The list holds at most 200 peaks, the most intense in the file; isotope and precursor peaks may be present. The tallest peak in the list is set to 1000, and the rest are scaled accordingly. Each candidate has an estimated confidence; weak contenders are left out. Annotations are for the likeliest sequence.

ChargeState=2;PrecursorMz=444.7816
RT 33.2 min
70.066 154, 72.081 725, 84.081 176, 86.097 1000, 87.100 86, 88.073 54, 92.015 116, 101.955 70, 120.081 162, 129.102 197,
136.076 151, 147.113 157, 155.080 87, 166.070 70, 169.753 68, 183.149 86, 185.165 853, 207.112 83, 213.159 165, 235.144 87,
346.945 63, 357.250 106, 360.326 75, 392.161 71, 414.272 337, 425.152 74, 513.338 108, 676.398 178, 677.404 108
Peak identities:
- y1, 147.113
- y3, 357.250
- y4, 414.272
- y5, 513.338
- y6, 676.398
- b2, 213.159
- y1-H2O, 129.102
- a2, 185.165
- internal GP, 155.080
- immonium P, 70.066
- immonium V, 72.081
- immonium K-NH3, 84.081
- immonium L/I, 86.097
- immonium Y, 136.076
- immonium L/I 13C, 87.100
- y6 13C, 677.404
Hits:
* VIYVGPIK: confident
PTMs: none | Backbone bonds with an ion: 5 of 7 | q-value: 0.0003 | Source protein: LOW QUALITY PROTEIN: apolipophorins-like (LOC103505251, A0A3Q0IJI9) | Measured neutral mass: 887.549 Da | Order taken from the database: V1-I2, P6-I7

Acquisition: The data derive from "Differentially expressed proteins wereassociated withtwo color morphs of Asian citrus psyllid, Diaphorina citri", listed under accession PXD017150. Taxon: Diaphorina citri. Enzymatic digestion was performed using trypsin. Data acquired on Q Exactive.